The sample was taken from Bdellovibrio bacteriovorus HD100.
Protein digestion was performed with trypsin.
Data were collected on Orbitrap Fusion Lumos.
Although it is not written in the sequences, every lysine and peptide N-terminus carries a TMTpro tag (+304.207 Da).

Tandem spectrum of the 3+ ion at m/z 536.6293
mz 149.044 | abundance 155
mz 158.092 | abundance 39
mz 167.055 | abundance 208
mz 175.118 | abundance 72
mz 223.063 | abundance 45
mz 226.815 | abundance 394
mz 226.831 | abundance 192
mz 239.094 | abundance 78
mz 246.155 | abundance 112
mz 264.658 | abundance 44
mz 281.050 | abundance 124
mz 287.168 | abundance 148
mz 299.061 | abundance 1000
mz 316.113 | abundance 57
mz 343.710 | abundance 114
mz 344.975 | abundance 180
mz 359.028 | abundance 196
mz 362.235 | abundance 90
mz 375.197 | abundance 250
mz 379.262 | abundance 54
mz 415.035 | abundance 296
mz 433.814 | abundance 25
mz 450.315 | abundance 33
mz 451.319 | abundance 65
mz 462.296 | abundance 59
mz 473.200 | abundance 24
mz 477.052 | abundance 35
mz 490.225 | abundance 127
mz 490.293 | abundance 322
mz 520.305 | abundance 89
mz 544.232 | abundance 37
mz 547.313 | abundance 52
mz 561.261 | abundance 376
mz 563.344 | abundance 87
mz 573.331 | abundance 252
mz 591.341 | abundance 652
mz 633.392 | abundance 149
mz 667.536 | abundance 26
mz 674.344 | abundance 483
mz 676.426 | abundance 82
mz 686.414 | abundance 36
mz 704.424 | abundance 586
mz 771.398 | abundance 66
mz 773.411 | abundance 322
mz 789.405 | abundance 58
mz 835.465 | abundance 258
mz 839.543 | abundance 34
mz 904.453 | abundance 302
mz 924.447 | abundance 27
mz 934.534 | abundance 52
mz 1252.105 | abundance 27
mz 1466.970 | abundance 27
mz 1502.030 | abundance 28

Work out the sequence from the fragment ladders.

Since the precursor at m/z 536.6293 has charge 3+, its neutral mass is 1606.866 Da.

The y ions, taken from the C-terminus, build up from water plus a proton (19.018):
y1 175.118: +156.100 = R
y2 246.155: +71.037 = A
y3 375.197: +129.042 = E
y4 490.225: +115.028 = D
y5 561.261: +71.036 = A
y6 674.344: +113.083 = L/I
y7 773.411: +99.067 = V
y8 904.453: +131.042 = M
Step from the final y ion to the whole peptide (MH+): 703.42 = residues not identified by this step

b series, read from the N-terminus, beginning at a proton (1.007):
b1 362.235: +361.228 = G with the terminal +304.21
b2 490.293: +128.058 = Q
b3 591.341: +101.048 = T
b4 704.424: +113.083 = L/I
b5 835.465: +131.041 = M
b6 934.534: +99.069 = V

Sequence matched: GQTLMVLADEAR (theoretical mass 1606.867 Da). The masses do not tell L from I, so that choice is not read from the ladders.

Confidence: confident
Peak annotations: 175.12 is y1, 246.16 is y2, 375.20 is y3, 490.23 is y4, 561.26 is y5, 674.34 is y6, 773.41 is y7, 904.45 is y8, 362.24 is b1, 490.29 is b2, 591.34 is b3, 704.42 is b4, 835.47 is b5, 934.53 is b6, 158.09 is y1-NH3, 473.20 is y4-NH3, 544.23 is y5-NH3, 573.33 is b3-H2O, 686.41 is b4-H2O, 462.30 is a2, 563.34 is a3, 676.43 is a4, 316.11 is int(ADE)